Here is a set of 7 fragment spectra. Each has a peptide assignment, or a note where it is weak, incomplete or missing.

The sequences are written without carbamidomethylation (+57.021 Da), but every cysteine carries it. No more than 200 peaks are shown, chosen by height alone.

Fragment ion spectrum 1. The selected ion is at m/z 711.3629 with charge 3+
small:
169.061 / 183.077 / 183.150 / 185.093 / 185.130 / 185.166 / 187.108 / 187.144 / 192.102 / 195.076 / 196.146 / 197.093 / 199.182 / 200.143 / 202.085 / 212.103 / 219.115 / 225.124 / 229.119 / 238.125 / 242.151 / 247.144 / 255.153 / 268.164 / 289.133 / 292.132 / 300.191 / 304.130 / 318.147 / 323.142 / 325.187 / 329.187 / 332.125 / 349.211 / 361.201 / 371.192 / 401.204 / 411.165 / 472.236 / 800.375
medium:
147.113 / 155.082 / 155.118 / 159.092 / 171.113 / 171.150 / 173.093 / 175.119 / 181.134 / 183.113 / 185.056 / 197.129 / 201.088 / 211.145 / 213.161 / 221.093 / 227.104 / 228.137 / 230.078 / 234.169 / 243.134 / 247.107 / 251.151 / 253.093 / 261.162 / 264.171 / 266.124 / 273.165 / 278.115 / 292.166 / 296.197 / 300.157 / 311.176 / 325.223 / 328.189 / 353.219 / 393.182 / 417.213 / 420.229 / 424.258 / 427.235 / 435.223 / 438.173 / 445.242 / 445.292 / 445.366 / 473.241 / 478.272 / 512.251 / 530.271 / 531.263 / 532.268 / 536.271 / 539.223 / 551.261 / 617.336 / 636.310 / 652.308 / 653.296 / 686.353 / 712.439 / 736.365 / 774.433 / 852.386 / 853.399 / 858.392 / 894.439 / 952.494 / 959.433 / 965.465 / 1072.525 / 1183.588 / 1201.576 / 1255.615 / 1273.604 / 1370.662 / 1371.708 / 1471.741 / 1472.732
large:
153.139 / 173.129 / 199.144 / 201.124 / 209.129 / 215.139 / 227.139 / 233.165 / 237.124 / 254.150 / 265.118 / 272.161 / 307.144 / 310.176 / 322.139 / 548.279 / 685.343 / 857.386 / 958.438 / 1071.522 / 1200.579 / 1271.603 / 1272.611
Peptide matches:
  [Acetyl]-LATYGITVAELTGDHQLCK, 85%
Elemental formula: C93H150N24O31S
Precursor error: +2.3 ppm
Protein: U5 small nuclear ribonucleoprotein 200 kDa helicase (SNRNP200, O75643)
Residues: 559-577
Ion assignments:
| m/z | ion |
|---|---|
| 147.113 | y1 |
| 155.082 | int(AT-H2O) |
| 171.113 | int(GI) |
| 173.093 | int(AT) |
| 173.129 | int(TV-CO) |
| 183.077 | int(AE-H2O) |
| 183.113 | int(TV-H2O) |
| 187.144 | int(IT-CO) |
| 197.129 | int(IT-H2O) |
| 199.144 | a2 |
| 201.088 | int(AE) |
| 201.124 | int(TV) |
| 209.129 | b2-H2O |
| 215.139 | int(IT) |
| 221.093 | int(YG) |
| 225.124 | int(EL-H2O) |
| 227.139 | b2 |
| 237.124 | int(TY-CO) |
| 238.125 | int(TY-CO) iso1 |
| 242.151 | int(QL) |
| 243.134 | int(EL) |
| 247.107 | int(TY-H2O) |
| 253.093 | int(DH) |
| 254.150 | int(GIT-H2O) |
| 255.153 | int(GIT-H2O) iso1 |
| 265.118 | int(TY) |
| 266.124 | int(HQ) |
| 272.161 | int(GIT) |
| 273.165 | int(GIT) iso1 |
| 289.133 | y2-H2O |
| 300.157 | int(VAE) |
| 300.191 | a3 |
| 304.130 | int(TYG-H2O) |
| 307.144 | y2 |
| 310.176 | b3-H2O |
| 311.176 | b3-H2O iso1 |
| 322.139 | int(TYG) |
| 323.142 | int(TYG) iso1 |
| 328.189 | b3 |
| 401.204 | int(TVAE) |
| 411.165 | int(TGDH) |
| 420.229 | y3 |
| 435.223 | int(TYGI) |
| 438.173 | int(GDHQ) |
| 473.241 | b4-H2O |
| 530.271 | b5-H2O |
| 531.263 | y4-NH3 |
| 532.268 | y4-NH3 iso1 |
| 536.271 | y9^2 |
| 548.279 | b5 |
| 636.310 | y11^2 |
| 685.343 | y5 |
| 736.365 | y13^2 |
| 800.375 | y6 |
| 857.386 | y7 |
| 858.392 | y7 iso1 |
| 894.439 | y16-NH3^2 |
| 958.438 | y8 |
| 1071.522 | y9 |
| 1072.525 | y9 iso1 |
| 1200.579 | y10 |
| 1201.576 | y10 iso1 |
| 1271.603 | y11 |
| 1272.611 | y11 iso1 |
| 1273.604 | y11 iso2 |
| 1370.662 | y12 |
| 1471.741 | y13 |
| 1472.732 | y13 iso1 |

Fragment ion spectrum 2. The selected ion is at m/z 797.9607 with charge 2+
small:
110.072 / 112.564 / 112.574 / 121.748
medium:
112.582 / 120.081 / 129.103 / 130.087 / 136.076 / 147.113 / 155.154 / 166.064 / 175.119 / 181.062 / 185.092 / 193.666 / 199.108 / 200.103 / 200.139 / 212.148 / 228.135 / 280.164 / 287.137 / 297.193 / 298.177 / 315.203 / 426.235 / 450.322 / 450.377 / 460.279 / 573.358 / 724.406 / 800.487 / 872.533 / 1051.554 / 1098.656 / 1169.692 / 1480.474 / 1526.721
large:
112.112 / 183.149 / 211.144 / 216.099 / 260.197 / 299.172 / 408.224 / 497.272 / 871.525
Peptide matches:
  [Delta:H(2)C(2)]-LASQANIAQVLAELK, 90%
Precursor error: -1.4 ppm
Ion assignments:
| m/z | ion |
|---|---|
| 112.112 | a1 |
| 129.103 | y1-H2O |
| 130.087 | y1-NH3 |
| 147.113 | y1 |
| 183.149 | a2 |
| 200.103 | int(QA) |
| 200.139 | int(NI-CO) |
| 211.144 | b2 |
| 212.148 | b2 iso1 |
| 216.099 | int(SQ) |
| 228.135 | int(NI) |
| 260.197 | y2 |
| 280.164 | b3-H2O |
| 287.137 | int(ASQ) |
| 298.177 | b3 |
| 299.172 | int(ANI) |
| 408.224 | b4-H2O |
| 426.235 | b4 |
| 460.279 | y4 |
| 497.272 | b5 |
| 573.358 | y5 |
| 724.406 | b7 |
| 800.487 | y7 |
| 871.525 | y8 |
| 872.533 | y8 iso1 |
| 1098.656 | y10 |
| 1169.692 | y11 |

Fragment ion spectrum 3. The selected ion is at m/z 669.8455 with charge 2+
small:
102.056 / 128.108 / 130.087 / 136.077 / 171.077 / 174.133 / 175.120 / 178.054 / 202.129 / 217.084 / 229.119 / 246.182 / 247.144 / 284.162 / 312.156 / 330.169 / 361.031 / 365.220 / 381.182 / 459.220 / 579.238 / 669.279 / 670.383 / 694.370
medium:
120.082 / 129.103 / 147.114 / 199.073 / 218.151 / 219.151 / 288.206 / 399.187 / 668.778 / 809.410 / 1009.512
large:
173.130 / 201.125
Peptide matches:
  SLESLDTS[Formyl]LFAK, 65%
  SLESLDT[Formyl]SLFAK, 25%
Too few site-determining ions to place the modification firmly.
Protein: Splicing factor 3A subunit 3 (SF3A3, Q12874)
Residues: 292-303
Ion assignments under the best match:
| m/z | ion |
|---|---|
| 102.056 | immonium E |
| 120.082 | immonium F |
| 129.103 | y1-H2O |
| 130.087 | y1-NH3 |
| 147.114 | y1 |
| 173.130 | a2 |
| 174.133 | a2 iso1 |
| 199.073 | int(ES-H2O) |
| 201.125 | b2 |
| 202.129 | b2 iso1 |
| 217.084 | int(ES) |
| 218.151 | y2 |
| 229.119 | int(LD) |
| 312.156 | b3-H2O |
| 330.169 | b3 |
| 365.220 | y3 |
| 399.187 | b4-H2O |
| 809.410 | y7 |

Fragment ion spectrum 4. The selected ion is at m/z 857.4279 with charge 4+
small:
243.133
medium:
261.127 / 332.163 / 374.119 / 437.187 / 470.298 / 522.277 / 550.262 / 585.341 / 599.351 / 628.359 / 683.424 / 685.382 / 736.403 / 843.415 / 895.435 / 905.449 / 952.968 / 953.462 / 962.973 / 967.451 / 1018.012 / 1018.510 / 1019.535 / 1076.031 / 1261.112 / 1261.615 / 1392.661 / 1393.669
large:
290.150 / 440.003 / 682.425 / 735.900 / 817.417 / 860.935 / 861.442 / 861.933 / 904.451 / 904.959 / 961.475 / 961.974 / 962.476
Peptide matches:
  AFAM[Oxidation]IIDKLEEDINSSM[Dioxidation]TNSTAASRPPVTLR, 40%
Ion assignments:
| m/z | ion |
|---|---|
| 243.133 | int(LE) |
| 261.127 | int(M[Oxidation]I) |
| 290.150 | b3 |
| 332.163 | int(AM[Oxidation]I) |
| 374.119 | int(EED) |
| 437.187 | b4 |
| 470.298 | int(IIDK) |
| 522.277 | a5 |
| 550.262 | b5 |
| 599.351 | b6-CH4SO |
| 628.359 | y12^2 |
| 682.425 | y6 |
| 683.424 | y6 iso1 |
| 685.382 | y13^2 |
| 735.900 | y14^2 |
| 736.403 | y14^2 iso1 |
| 817.417 | y15^2 |
| 860.935 | y16^2 |
| 861.442 | y16^2 iso1 |
| 895.435 | y17-H2O^2 |
| 904.451 | y17^2 |
| 904.959 | y17^2 iso1 |
| 952.968 | y18-NH3^2 |
| 953.462 | y18-NH3^2 iso1 |
| 961.475 | y18^2 |
| 961.974 | y18^2 iso1 |
| 962.476 | y18^2 iso2 |
| 962.973 | y18^2 iso3 |
| 1018.012 | y19^2 |
| 1018.510 | y19^2 iso1 |
| 1261.112 | y23^2 |
| 1261.615 | y23^2 iso1 |
| 1392.661 | b12 |
| 1393.669 | b12 iso1 |

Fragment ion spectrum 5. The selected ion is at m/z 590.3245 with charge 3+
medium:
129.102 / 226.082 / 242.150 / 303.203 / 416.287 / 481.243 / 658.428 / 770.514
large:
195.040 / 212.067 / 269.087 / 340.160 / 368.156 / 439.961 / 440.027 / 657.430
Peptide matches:
  N[Ammonia-loss]NGVLFENQLLQIGVK, 35%
  NN[Ammonia-loss]GVLFENQLLQIGVK, 35%
Too few site-determining ions to place the modification firmly.
Ion assignments under the best match:
| m/z | ion |
|---|---|
| 129.102 | y1-H2O |
| 195.040 | b2-NH3 |
| 212.067 | b2 |
| 242.150 | int(QL) |
| 269.087 | b3 |
| 303.203 | y3 |
| 340.160 | a4 |
| 368.156 | b4 |
| 416.287 | y4 |
| 481.243 | b5 |
| 657.430 | y6 |
| 658.428 | y6 iso1 |
| 770.514 | y7 |

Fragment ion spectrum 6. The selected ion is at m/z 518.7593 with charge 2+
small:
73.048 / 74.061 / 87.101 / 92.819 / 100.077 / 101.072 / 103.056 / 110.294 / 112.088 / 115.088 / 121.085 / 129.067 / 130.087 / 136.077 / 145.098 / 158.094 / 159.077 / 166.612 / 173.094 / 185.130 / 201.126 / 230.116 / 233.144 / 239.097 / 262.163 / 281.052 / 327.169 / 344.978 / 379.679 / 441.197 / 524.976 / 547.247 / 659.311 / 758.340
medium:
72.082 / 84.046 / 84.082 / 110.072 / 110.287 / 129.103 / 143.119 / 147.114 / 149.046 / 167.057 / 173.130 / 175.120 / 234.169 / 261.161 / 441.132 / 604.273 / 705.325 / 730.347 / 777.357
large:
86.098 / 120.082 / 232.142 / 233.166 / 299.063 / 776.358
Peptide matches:
  FLATGAT[Formyl]DGR, 85%
Elemental formula: C44H69N13O16
Precursor error: +5.3 ppm
Protein: Transcription initiation factor TFIID subunit 5 (TAF5, Q15542)
Residues: 683-692
Ion assignments:
| m/z | ion |
|---|---|
| 74.061 | immonium T |
| 86.098 | immonium L/I |
| 87.101 | immonium L/I iso1 |
| 101.072 | int(GA-CO) |
| 112.088 | immonium R-NH3 |
| 120.082 | immonium F |
| 121.085 | immonium F iso1 |
| 129.067 | int(GA) |
| 145.098 | int(AT-CO) |
| 158.094 | y1-NH3 |
| 159.077 | int(TG) |
| 173.094 | int(AT) |
| 175.120 | y1 |
| 185.130 | int(LA) |
| 230.116 | int(ATG) |
| 232.142 | y2 |
| 233.144 | y2 iso1 |
| 233.166 | a2 |
| 234.169 | a2 iso1 |
| 261.161 | b2 |
| 262.163 | b2 iso1 |
| 379.679 | y8-H2O^2 |
| 547.247 | y5 |
| 604.273 | y6 |
| 705.325 | y7 |
| 776.358 | y8 |
| 777.357 | y8 iso1 |

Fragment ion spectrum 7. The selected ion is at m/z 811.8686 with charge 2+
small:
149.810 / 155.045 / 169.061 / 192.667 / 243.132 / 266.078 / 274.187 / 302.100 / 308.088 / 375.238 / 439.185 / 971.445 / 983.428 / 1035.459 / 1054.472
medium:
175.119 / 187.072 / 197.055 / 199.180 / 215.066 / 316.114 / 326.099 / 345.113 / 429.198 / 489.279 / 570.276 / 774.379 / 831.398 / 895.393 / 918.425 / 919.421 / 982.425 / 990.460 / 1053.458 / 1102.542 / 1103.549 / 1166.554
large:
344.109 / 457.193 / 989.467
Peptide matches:
  [Acetyl]-DGEILASGSM[Oxidation]DNTVR, 85%
Elemental formula: C64H107N19O28S
Precursor error: -1.7 ppm
Protein: Transcription initiation factor TFIID subunit 5 (TAF5, Q15542)
Residues: 722-736
Ion assignments:
| m/z | ion |
|---|---|
| 175.119 | y1 |
| 187.072 | a2 |
| 197.055 | b2-H2O |
| 215.066 | b2 |
| 243.132 | int(EI) |
| 274.187 | y2 |
| 316.114 | a3 |
| 326.099 | b3-H2O |
| 344.109 | b3 |
| 345.113 | b3 iso1 |
| 375.238 | y3 |
| 429.198 | a4 |
| 439.185 | b4-H2O |
| 457.193 | b4 |
| 489.279 | y4 |
| 570.276 | b5 |
| 774.379 | y7-CH4SO |
| 831.398 | y8-CH4SO |
| 895.393 | y8 |
| 918.425 | y9-CH4SO |
| 919.421 | y9-CH4SO iso1 |
| 982.425 | y9 |
| 983.428 | y9 iso1 |
| 989.467 | y10-CH4SO |
| 1035.459 | y10-H2O |
| 1053.458 | y10 |
| 1102.542 | y11-CH4SO |
| 1103.549 | y11-CH4SO iso1 |
| 1166.554 | y11 |

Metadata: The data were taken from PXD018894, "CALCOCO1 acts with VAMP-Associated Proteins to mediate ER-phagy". The sample was sourced from Homo sapiens. The sample: strain: Flp-In T-REx HEK293; material: cell lysate; genotype: stable expression of EGFP-CALCOCO1; treatment: bait: EGFP-CALCOCO1; extract: GFP immunoprecipitate. Proteolytic enzyme: trypsin. Run on Q Exactive, fragmented with HCD.